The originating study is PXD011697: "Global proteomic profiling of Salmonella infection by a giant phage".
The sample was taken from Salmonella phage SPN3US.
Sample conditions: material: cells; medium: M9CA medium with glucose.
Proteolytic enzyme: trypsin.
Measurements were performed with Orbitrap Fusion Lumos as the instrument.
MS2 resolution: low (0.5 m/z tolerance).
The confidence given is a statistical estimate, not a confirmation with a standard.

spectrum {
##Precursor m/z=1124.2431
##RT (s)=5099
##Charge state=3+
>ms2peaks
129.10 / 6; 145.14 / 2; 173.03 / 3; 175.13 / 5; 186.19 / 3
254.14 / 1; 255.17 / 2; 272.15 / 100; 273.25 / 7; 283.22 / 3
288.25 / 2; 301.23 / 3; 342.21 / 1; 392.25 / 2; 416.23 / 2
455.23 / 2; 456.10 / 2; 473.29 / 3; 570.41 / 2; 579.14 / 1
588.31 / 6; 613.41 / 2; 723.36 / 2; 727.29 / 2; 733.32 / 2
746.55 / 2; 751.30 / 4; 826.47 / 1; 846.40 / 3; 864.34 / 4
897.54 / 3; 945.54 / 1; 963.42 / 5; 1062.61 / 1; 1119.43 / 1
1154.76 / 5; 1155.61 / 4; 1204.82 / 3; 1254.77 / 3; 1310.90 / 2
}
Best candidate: TADGKDYLVVATTRPETILGDTGVAVNPEDPR
Reliability: low
Other candidates: TADGKDYLVVATTRPETLLGDTGVAVNPEDPR (low)
The sequence fits with Ile and with Leu.
Identified fragments for the leading candidate: 272.15 y2+ | 588.31 b6+ | 175.13 y1+ | 1154.76 y11+ | 963.42 b9+ | 864.34 b8+ | 751.30 b7+ | 1204.82 y23++ | 473.29 b5+ | 173.03 b2+ | 897.54 y8+ | 846.40 b8-H2O+ | 145.14 a2+ | 727.29 y6+ | 1310.90 y25++ | 613.41 y5+